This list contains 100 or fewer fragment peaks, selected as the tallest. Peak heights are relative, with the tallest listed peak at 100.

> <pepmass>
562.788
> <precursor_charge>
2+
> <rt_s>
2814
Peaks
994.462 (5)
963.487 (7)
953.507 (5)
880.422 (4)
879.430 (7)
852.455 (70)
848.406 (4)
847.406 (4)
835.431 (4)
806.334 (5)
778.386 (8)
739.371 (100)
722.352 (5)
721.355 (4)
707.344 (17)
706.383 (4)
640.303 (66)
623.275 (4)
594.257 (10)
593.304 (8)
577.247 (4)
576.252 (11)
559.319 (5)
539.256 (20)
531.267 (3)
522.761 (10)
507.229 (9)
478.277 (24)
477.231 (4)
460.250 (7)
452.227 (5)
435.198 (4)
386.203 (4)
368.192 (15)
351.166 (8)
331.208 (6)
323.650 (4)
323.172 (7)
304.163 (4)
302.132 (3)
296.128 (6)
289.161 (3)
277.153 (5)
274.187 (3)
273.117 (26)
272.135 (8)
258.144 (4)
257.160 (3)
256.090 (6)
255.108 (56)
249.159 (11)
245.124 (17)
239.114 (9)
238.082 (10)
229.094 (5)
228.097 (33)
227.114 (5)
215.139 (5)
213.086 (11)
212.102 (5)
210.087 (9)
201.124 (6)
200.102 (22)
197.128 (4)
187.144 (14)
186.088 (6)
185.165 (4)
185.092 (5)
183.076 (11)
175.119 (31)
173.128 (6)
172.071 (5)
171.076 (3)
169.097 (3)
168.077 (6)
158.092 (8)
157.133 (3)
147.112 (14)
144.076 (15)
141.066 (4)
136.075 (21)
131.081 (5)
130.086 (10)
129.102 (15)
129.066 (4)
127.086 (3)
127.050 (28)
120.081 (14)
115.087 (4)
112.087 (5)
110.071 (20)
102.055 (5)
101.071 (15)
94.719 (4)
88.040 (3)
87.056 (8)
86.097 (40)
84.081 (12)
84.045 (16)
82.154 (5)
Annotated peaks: 86.097 imm L/I | 87.056 imm N | 112.087 imm R-NH3 | 136.075 imm Y | 144.076 a1 | 158.092 y1-NH3 | 172.071 b1 | 173.128 VT-CO internal | 175.119 y1 | 187.144 TI-CO internal | 197.128 TI-H2O internal | 201.124 VT internal | 215.139 TI internal | 245.124 a2 | 255.108 b2-H2O | 256.090 b2-NH3 | 272.135 y2-NH3 | 273.117 b2 | 289.161 y2 | 368.192 b3-H2O | 386.203 b3 | 435.198 y3-NH3 | 452.227 y3 | 539.256 y4 | 623.275 y5-NH3 | 640.303 y5 | 721.355 y6-H2O | 722.352 y6-NH3 | 739.371 y6 | 835.431 y7-NH3 | 852.455 y7 | 953.507 y8
Call: [+57.0215]-NTIVTSYNR
Posterior probability: 90%
Molecular formula: C47H77N15O17; Theoretical neutral mass: 1123.5622 Da; Explained intensity: 52%; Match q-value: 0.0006; From protein: Aconitate hydratase, mitochondrial (Aco2, Q99KI0)

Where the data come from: Source species: Mus musculus. Recorded for this sample: genotype: wild type. Digestion enzyme: trypsin. Acquired on Q Exactive Plus with HCD.